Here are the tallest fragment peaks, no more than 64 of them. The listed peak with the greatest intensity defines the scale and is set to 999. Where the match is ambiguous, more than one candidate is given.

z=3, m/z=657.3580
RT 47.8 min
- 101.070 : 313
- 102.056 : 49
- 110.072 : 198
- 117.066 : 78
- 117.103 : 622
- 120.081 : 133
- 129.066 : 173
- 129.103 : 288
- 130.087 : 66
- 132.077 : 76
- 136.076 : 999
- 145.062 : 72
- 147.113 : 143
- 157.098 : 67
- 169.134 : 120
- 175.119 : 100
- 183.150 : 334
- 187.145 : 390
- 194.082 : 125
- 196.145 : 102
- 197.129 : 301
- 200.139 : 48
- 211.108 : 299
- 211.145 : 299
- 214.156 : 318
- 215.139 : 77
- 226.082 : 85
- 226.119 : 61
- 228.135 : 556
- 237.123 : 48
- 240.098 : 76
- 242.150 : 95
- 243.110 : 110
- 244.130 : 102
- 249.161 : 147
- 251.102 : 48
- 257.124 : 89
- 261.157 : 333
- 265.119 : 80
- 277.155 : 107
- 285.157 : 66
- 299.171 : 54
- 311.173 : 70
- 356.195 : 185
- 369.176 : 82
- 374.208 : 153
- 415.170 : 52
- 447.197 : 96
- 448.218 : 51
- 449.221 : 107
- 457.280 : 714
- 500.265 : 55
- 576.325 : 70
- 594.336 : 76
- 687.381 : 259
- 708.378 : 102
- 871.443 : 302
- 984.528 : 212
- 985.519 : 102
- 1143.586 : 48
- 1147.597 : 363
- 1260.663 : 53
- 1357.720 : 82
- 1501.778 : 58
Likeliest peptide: VQQIGSPLYLYNHPVNK
Assignment confidence: 99%
Elemental formula: C91H140N24O25
Calculated monoisotopic mass: 1969.0421 Da
Precursor error: +5.1 ppm
Bond coverage: 13 of 16
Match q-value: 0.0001
Protein match: ABC transporter domain-containing protein (HMPREF9195_02272, A0AA87NKU6)
Location: 213-229
Order not fixed by the main ion series: V1-Q2, G5-S6, P14-V15
What each peak is:
136.076: immonium Y
457.280: y4
228.135: b2
1147.597: y9
183.150: internal PL-CO
261.157: y2
214.156: internal QI-CO
101.070: immonium Q
871.443: y7
197.129: internal PV
211.145: internal PL
211.108: b2-NH3
129.103: y1-H2O
984.528: y8
110.072: immonium H
356.195: b3
374.208: internal PLY
249.161: internal LY-CO
147.113: y1
169.134: internal PV-CO
277.155: internal LY
244.130: y2-NH3
708.378: y6
242.150: internal QI
257.124: internal QQ
1357.720: y11
117.066: internal GS-CO
594.336: y5
145.062: internal GS
311.173: internal PVN
130.087: y1-NH3
1501.778: y13
299.171: internal QIG
1260.663: y10
415.170: internal YNH
200.139: a2

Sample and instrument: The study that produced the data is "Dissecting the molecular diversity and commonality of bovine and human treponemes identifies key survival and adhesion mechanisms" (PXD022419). Recorded for this sample: organism: Treponema sp. T19; material: cell pellet. Proteolytic enzyme: trypsin. MS used: Q Exactive.